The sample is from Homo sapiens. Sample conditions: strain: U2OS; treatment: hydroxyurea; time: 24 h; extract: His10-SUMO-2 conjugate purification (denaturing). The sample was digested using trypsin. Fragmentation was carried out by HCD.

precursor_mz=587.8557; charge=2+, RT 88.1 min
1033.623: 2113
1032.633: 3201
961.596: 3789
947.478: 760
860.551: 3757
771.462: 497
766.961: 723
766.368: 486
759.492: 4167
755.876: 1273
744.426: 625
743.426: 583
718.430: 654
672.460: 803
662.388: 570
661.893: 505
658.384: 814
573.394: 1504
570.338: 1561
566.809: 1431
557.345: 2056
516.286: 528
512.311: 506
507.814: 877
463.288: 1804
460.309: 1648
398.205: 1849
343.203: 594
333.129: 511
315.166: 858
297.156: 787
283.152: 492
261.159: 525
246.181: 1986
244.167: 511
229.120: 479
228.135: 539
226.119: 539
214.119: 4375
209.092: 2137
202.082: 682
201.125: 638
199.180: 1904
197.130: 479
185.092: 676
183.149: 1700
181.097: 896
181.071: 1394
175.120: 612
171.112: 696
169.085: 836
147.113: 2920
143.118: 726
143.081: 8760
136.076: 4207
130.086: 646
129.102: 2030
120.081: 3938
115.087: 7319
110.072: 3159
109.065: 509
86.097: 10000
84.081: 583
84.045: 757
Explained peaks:
147.113,y1
246.181,y2
460.309,y4
573.394,y5
672.460,y6
759.492,y7
860.551,y8
961.596,y9
1032.633,y10
143.081,b1
214.119,b2
315.166,b3
129.102,y1-H2O
130.086,y1-NH3
507.814,y10-H2O(2+)
297.156,b3-H2O
398.205,b4-H2O
115.087,a1
84.081,Imm-K-NH3
86.097,Imm-L/I
Top hit: (+43.01)-VATTSVITIVK - very strong
Modifications: carbamylation on the N-terminus
Chemical formula: C52H95N13O17
Theoretical neutral mass: 1173.6969 Da
Matched intensity: 57%
Bond coverage: 9 of 10
Protein match: Transcription factor MafK (MAFK, O60675)
Organism: Homo sapiens
Observed mass: 1173.697 Da
Residues whose order the peaks leave open: T8-I9